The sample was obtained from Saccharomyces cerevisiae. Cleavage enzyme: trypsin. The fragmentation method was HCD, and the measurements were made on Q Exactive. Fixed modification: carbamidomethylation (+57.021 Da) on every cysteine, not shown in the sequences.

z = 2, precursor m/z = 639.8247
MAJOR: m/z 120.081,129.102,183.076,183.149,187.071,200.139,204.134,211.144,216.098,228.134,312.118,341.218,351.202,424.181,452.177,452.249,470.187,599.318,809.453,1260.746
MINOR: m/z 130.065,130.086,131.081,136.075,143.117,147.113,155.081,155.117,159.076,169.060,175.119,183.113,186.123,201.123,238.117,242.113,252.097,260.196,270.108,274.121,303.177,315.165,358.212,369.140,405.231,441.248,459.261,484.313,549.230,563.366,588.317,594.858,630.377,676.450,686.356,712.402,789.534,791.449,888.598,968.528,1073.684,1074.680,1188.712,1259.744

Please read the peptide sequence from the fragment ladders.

The 2+ precursor ion, m/z 639.8247, has neutral mass 1277.635 Da.

y series (read from the C-terminus; start 19.018, water plus a proton):
y1 147.113: +128.095 = K
y2 204.134: +57.021 = G
y3 351.202: +147.068 = F
y4 452.249: +101.047 = T
y5 599.318: +147.069 = F
y6 712.402: +113.084 = L/I
y7 809.453: +97.051 = P
What is left from the last y ion to MH+: 469.19 = a gap that this step does not resolve

b series from the N-terminal end, starting value H+ (1.007):
b? 183.076: +182.069 = a gap that this step does not resolve
b? 312.118: +129.042 = E
b? 369.140: +57.022 = G
b? 470.187: +101.047 = T

What the steps support is [182.069]EGTPLFTFGK; they leave the rest open. Each L may be isoleucine.

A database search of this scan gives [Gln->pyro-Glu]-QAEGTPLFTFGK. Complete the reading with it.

The gap of 182.069 is [Gln->pyro-Glu]-QA, calculated 182.069.
The peptide's calculated mass is 1277.629 Da.

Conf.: 0.99
Labelled peaks: 120.081 F immonium, 129.102 y1-H2O, 130.086 y1-NH3, 147.113 y1, 155.081 a2, 183.076 b2, 186.123 y2-H2O, 204.134 y2, 312.118 b3, 351.202 y3, 358.212 PLF internal, 369.140 b4, 405.231 y7++, 452.177 b5-H2O, 452.249 y4, 459.261 TPLF internal, 470.187 b5, 549.230 b6-H2O, 599.318 y5, 712.402 y6, 791.449 y7-H2O, 809.453 y7